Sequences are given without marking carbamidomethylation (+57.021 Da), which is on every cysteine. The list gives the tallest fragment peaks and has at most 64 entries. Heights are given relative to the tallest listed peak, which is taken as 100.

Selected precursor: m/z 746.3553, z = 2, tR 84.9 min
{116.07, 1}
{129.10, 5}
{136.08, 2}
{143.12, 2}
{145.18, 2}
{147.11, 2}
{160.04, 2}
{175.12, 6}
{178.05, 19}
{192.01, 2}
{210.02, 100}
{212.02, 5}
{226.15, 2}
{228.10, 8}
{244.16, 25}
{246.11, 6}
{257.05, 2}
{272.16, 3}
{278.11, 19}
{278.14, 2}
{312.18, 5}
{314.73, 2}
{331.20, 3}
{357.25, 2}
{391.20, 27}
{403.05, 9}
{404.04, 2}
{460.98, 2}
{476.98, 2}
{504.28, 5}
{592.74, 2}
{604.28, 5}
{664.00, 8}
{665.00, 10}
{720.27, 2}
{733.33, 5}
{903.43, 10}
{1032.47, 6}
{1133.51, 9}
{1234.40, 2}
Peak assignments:
mz,ion
175.12,y1+
312.18,y2+
604.28,y4+
733.33,y5+
903.43,y7+
1032.47,y8+
1133.51,y9+
246.11,b3+
228.10,b3-H2O+
136.08,immonium Y
Matches: {"STGLTEGLEYEHR": "99%"}
Modifications: none
Calculated mass: 1490.7001 Da
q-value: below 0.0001
From protein: Titin (TTN, Q8WZ42)
Neutral mass: 1490.696 Da
Residues the ladder does not order: S1-G3, G7-L8, Y10-E11

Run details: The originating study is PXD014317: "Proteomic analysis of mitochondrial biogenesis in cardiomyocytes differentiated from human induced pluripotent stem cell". Species in the dataset: Homo sapiens and Mus musculus. Experimental condition: material: iPSC-derived cardiomyocytes; time: day 105 of differentiation; extract: mitochondria-enriched protein extract. Digestion was done with trypsin. Measured on Q Exactive.